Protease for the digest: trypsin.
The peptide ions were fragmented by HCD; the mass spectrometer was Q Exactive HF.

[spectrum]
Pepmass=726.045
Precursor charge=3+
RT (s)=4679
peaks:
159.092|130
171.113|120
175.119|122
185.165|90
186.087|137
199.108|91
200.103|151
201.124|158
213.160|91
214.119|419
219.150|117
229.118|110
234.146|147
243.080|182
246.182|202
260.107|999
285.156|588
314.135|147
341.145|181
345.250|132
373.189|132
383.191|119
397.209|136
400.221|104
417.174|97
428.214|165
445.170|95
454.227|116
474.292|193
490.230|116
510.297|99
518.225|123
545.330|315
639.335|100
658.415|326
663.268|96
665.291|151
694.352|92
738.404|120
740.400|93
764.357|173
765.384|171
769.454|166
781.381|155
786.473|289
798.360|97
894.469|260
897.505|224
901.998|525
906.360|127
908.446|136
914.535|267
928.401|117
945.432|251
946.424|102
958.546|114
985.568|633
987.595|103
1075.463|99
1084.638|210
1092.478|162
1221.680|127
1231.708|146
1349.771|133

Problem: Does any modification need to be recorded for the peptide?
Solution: Yes, record methylation on E4.

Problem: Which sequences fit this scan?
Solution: VNAE(me)PTDGFFVAQQLAEVVK [probable]

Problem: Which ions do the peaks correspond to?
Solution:
- y2, 246.182
- y3, 345.250
- y4, 474.292
- y5, 545.330
- y6, 658.415
- y7, 786.473
- y8, 914.535
- y9, 985.568
- y10, 1084.638
- y11, 1231.708
- b2, 214.119
- b3, 285.156
- b4, 428.214
- b8, 798.360
- b9, 945.432
- y8-NH3, 897.505
- b9-NH3, 928.401
- a4, 400.221
- int VA, 171.113
- int NA, 186.087
- int PT, 199.108
- int AQ, 200.103
- int EV-CO, 201.124
- int EV, 229.118
- int PTD, 314.135
- int PTDGF, 518.225
- int PTDGFF, 665.291